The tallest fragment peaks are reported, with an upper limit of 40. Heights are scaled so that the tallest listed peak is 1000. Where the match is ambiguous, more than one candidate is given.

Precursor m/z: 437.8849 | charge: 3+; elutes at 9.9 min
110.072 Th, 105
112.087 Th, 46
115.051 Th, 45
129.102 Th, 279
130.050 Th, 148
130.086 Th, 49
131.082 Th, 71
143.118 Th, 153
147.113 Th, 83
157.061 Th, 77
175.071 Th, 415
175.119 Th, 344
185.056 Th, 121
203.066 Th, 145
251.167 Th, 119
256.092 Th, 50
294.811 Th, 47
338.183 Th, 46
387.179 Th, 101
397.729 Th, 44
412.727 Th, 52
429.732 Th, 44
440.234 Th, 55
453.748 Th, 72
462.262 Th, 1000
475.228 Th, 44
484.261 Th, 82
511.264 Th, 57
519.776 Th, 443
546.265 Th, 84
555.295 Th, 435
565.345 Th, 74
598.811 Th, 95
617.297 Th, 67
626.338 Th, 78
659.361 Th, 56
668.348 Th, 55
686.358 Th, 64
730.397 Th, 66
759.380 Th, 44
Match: DSADVRVEQHR
Confidence: 0.99
Mods: none; Molecular formula: C52H86N20O20; Calculated monoisotopic mass: 1310.6327 Da; Error: +0.1 ppm; Cleavages seen: 8 of 10; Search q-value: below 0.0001; Organism: Frankia alni; Residues the ladder does not order: V7-E8, Q9-H10
Identified fragments:
110.072 Th, 105 (immonium H)
112.087 Th, 46 (immonium R-NH3)
115.051 Th, 45 (?)
129.102 Th, 279 (?)
130.050 Th, 148 (?)
130.086 Th, 49 (?)
131.082 Th, 71 (?)
143.118 Th, 153 (?)
147.113 Th, 83 (?)
157.061 Th, 77 (?)
175.071 Th, 415 (a2)
175.119 Th, 344 (y1)
185.056 Th, 121 (b2-H2O)
203.066 Th, 145 (b2)
251.167 Th, 119 (?)
256.092 Th, 50 (b3-H2O)
294.811 Th, 47 (?)
338.183 Th, 46 (?)
387.179 Th, 101 (?)
397.729 Th, 44 (?)
412.727 Th, 52 (y6²⁺)
429.732 Th, 44 (?)
440.234 Th, 55 (y3)
453.748 Th, 72 (y7-NH3²⁺)
462.262 Th, 1000 (y7²⁺)
475.228 Th, 44 (?)
484.261 Th, 82 (?)
511.264 Th, 57 (y8-NH3²⁺)
519.776 Th, 443 (y8²⁺)
546.265 Th, 84 (?)
555.295 Th, 435 (y9²⁺)
565.345 Th, 74 (?)
598.811 Th, 95 (y10²⁺)
617.297 Th, 67 (?)
626.338 Th, 78 (?)
659.361 Th, 56 (?)
668.348 Th, 55 (y5)
686.358 Th, 64 (?)
730.397 Th, 66 (?)
759.380 Th, 44 (?)

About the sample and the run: The sample was sourced from Frankia alni ACN14a. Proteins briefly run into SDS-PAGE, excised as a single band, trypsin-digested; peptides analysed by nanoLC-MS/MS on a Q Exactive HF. Sample details: strain: ACN14a. The protease here was trypsin.